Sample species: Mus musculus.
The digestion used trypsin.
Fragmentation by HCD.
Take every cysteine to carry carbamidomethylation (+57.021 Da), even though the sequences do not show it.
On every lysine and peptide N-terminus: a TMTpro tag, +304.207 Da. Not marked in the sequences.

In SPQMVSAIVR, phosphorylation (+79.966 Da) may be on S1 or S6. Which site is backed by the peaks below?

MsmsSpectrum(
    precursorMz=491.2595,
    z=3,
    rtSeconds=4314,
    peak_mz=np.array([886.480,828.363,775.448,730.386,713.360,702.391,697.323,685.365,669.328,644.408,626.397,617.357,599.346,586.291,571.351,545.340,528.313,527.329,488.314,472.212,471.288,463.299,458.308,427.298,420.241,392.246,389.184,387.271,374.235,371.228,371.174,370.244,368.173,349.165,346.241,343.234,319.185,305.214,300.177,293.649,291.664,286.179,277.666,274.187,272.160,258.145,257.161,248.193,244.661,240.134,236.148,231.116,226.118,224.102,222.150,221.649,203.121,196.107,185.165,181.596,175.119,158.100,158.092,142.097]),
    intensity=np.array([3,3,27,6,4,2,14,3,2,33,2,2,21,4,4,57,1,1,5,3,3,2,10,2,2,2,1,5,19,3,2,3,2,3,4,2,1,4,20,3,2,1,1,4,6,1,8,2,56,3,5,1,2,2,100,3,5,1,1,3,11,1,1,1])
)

Agreement with y5 at 545.340, y6 at 644.408 and y7 at 775.448 is found for S1 but not for S6. The site of modification is S1; the peptide is S[Phospho]PQMVSAIVR.

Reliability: 99%
Labelled peaks: {"158.09": "y1-17", "175.12": "y1", "203.12": "int(MV-28)", "226.12": "int(PQ)", "231.12": "int(MV)", "240.13": "int(VSA-18)", "257.16": "y2-17", "258.15": "int(VSA)", "272.16": "int(SAI)", "274.19": "y2", "305.21": "cleaved tag", "370.24": "y3-17", "371.23": "int(VSAI)", "387.27": "y3", "389.18": "int(MVSA)", "458.31": "y4", "471.29": "b2-98", "472.21": "b1", "527.33": "y5-18", "528.31": "y5-17", "545.34": "y5", "599.35": "b3-98", "626.40": "y6-18", "644.41": "y6", "669.33": "a3", "697.32": "b3", "730.39": "b4-98", "775.45": "y7", "828.36": "b4", "886.48": "y8-17"}